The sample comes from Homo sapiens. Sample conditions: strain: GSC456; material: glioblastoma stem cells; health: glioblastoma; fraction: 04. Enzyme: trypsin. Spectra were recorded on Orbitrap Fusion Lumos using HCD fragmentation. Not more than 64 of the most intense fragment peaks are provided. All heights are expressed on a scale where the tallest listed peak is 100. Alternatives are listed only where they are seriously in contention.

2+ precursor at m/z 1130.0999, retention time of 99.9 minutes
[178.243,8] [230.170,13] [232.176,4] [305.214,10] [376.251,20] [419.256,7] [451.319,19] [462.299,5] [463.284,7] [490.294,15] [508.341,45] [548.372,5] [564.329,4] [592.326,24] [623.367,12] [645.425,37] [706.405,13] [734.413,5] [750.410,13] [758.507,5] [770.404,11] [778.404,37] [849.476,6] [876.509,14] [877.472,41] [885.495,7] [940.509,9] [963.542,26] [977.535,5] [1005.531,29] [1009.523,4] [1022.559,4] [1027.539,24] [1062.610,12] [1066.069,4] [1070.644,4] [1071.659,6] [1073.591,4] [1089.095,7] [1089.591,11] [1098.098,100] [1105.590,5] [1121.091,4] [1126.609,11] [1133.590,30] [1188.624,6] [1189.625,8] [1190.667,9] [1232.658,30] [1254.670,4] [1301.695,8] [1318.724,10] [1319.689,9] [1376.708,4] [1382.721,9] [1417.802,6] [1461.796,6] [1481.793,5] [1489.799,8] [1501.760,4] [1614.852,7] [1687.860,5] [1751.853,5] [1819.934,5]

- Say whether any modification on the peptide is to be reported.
  Yes. The peptide carries the following: a TMTpro tag on the N-terminus, oxidation on M12 and a TMTpro tag on K15.

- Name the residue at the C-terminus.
  Lysine, i.e. K.

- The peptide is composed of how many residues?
  Its length is 15 residues.

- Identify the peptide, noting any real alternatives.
    [TMTpro]-ASEWVQQVSGLM[Oxidation]DGK[TMTpro], probability 99%

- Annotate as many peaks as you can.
  m/z 305.214: tag ion
m/z 376.251: b1
m/z 451.319: y1
m/z 463.284: b2
m/z 508.341: y2
m/z 564.329: a3
m/z 592.326: b3
m/z 623.367: y3
m/z 706.405: y4-CH4SO
m/z 750.410: a4
m/z 770.404: y4
m/z 778.404: b4
m/z 849.476: a5
m/z 876.509: y6-CH4SO
m/z 877.472: b5
m/z 940.509: y6
m/z 963.542: y7-CH4SO
m/z 977.535: a6
m/z 1005.531: b6
m/z 1009.523: y7-H2O
m/z 1027.539: y7
m/z 1062.610: y8-CH4SO
m/z 1098.098: precursor-CH4SO(2+)
m/z 1105.590: a7
m/z 1121.091: precursor-H2O(2+)
m/z 1126.609: y8
m/z 1133.590: b7
m/z 1190.667: y9-CH4SO
m/z 1232.658: b8
m/z 1254.670: y9
m/z 1318.724: y10-CH4SO
m/z 1319.689: b9
m/z 1376.708: b10
m/z 1382.721: y10
m/z 1417.802: y11-CH4SO
m/z 1461.796: a11
m/z 1481.793: y11
m/z 1489.799: b11
m/z 1687.860: b13-CH4SO
m/z 1751.853: b13

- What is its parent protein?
  Alanine--tRNA ligase, cytoplasmic (AARS1, P49588), residues 916 to 930.

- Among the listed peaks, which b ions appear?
  b1, b2, b3, b4, b5, b6, b7, b8, b9, b10, b11 and b13.

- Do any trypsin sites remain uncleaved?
  The peptide contains none.